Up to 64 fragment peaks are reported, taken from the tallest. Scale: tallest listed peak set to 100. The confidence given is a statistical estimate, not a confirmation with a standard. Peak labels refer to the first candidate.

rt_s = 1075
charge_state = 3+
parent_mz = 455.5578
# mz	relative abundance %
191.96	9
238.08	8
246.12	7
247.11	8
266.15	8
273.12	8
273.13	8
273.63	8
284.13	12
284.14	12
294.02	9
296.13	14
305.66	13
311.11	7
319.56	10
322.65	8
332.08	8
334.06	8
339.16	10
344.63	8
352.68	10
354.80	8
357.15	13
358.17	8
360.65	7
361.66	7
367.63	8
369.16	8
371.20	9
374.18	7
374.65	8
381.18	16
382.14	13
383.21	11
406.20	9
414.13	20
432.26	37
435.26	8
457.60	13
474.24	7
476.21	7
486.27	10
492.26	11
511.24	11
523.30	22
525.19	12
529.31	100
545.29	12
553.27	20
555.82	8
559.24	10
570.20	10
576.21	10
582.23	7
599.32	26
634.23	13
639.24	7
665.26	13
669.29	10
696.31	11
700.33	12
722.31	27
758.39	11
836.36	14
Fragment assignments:
361.66: b6++
406.20: b3+
432.26: y3+
476.21: b4-NH3+
529.31: y4+
722.31: b6+
758.39: y6+
836.36: b7+
Top candidate: YKNSNDNPWVK, 99%
Molecular formula: C61H89N17O19
Intensity explained: 26%
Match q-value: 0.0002
From protein: Cytochrome c1 (CCNA_00507, A0A0H3C704)
Organism: Caulobacter vibrioides
Residues whose order the peaks leave open: Y1-N3, S4-N5, W9-K11

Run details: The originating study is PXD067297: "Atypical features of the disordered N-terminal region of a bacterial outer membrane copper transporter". Organism: Caulobacter vibrioides NA1000. Conditions of this sample: strain: NA1000; medium: PYE. Digested with trypsin. The mass spectrometer used for acquisition was timsTOF Pro.